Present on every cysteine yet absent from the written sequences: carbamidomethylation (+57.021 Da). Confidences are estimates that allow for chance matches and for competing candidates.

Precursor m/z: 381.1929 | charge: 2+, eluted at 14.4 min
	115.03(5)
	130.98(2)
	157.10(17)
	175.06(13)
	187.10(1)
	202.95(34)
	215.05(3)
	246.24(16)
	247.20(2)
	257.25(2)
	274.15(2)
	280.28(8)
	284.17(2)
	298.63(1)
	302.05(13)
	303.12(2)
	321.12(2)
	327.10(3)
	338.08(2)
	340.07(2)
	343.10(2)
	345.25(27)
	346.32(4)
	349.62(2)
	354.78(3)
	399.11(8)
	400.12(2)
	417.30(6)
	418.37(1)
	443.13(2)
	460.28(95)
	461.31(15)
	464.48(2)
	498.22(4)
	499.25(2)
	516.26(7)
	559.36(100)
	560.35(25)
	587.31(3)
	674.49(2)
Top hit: DSVPTSR
Assignment confidence: 95%
Other possibilities: nothing close
Mods: none | Chemical formula: C30H52N10O13 | Calculated mass: 760.3715 Da | Share of listed intensity explained: 82% | Cleavages seen: 4 of 6 | Measured neutral mass: 760.371 Da | Cleavage: one end was not made by the enzyme
Assigned peaks:
y1-H2O	157.10
y1 or a2	175.06
b2	202.95
y5^2+	280.28
b3	302.05
y3-H2O	345.25
b4	399.11
b4 isotope	400.12
y4-NH3	443.13
y4	460.28
y4 isotope	461.31
y5	559.36
y5 isotope	560.35
b6	587.31

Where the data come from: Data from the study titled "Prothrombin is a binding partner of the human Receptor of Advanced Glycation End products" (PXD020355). The sample originates from Homo sapiens. Recorded for this sample: material: plasma; extract: pull-down eluate, SDS-PAGE gel band, trypsin and chymotrypsin in-gel digest; fraction: gel spot 36. Digestion: trypsin. Precursors were fragmented using CID; instrument: LTQ Orbitrap. Low-resolution MS/MS; allow 0.5 m/z on fragment masses.